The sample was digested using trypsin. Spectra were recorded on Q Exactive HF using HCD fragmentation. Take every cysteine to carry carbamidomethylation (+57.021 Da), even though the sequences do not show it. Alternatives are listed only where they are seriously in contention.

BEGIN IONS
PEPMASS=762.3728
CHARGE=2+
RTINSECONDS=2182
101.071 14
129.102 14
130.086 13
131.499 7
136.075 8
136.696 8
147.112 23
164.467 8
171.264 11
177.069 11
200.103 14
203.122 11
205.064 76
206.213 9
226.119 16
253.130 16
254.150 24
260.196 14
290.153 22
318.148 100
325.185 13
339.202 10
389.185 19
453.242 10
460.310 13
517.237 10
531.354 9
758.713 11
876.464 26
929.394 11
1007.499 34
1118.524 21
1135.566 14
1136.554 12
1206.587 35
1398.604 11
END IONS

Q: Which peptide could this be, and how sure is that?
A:
- M(+15.99)GLAQMTEDATVIK	99%

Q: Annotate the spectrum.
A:
* 318.15 = b3
* 205.06 = b2
* 1206.59 = y11
* 1007.50 = y9
* 876.46 = y8
* 254.15 = b3-CH4SO
* 147.11 = y1
* 290.15 = a3
* 1118.52 = y10-NH3
* 389.19 = b4
* 101.07 = imm(Q)
* 1135.57 = y10
* 200.10 = int(AQ)
* 129.10 = y1-H2O
* 260.20 = y2
* 460.31 = y4
* 130.09 = y1-NH3
* 325.19 = b4-CH4SO
* 177.07 = a2
* 929.39 = b9-CH4SO
* 453.24 = b5-CH4SO
* 517.24 = b5
* 531.35 = y5

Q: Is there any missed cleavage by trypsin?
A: Count: 0.